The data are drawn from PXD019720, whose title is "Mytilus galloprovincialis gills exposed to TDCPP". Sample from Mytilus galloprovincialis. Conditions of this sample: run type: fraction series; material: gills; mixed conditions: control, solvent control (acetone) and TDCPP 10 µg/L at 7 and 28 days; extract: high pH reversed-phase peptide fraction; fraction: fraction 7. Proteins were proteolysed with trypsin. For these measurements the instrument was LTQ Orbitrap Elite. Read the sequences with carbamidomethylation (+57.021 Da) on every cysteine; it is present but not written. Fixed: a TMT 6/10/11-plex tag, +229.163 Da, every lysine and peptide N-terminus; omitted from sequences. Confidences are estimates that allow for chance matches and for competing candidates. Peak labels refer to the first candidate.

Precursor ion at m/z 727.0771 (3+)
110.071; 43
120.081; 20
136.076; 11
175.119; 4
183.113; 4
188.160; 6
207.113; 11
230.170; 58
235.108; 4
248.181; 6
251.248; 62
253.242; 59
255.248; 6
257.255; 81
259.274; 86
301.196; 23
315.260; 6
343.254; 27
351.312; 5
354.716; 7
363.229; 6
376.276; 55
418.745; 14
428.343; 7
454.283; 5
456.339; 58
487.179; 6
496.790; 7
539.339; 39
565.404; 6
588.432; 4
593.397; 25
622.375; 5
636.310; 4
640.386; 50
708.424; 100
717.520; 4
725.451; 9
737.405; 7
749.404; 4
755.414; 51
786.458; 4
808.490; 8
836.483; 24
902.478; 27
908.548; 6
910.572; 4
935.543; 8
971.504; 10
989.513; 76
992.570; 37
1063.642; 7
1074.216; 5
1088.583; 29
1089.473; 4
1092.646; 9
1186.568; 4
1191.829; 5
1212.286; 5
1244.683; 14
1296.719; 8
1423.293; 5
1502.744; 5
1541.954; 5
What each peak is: 376.276: y1 +K, 539.339: y2 +Y, 640.386: y3 +T, 755.414: y4 +D, 902.478: y5 +F, 989.513: y6 +S, 1088.583: y7 +V, 1244.683: y9 +GV, 343.254: b1 +L, 456.339: b2 +L, 593.397: b3 +H, 708.424: b4 +D, 354.716: b4++, 836.483: b5 +Q, 418.745: b5++, 935.543: b6 +V, 992.570: b7 +G, 496.790: b7++, 622.375: y3-H2O, 737.405: y4-H2O, 971.504: y6-H2O, 315.260: a1, 428.343: a2, 565.404: a3, 808.490: a5, 207.113: internal-SF-CO, 235.108: internal-SF, 110.071: Imm-H, 120.081: Imm-F, 136.076: Imm-Y, 230.170: tag ion
Candidate: LLHDQVGVVSFDTYK, almost certain, 99%
Modifications: only the fixed ones; Formula: C95[13C]8H161N21[15N]2O28; Matched intensity: 65%; Cleavages seen: 14 of 14; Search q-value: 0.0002; Order not shown by the fragments: none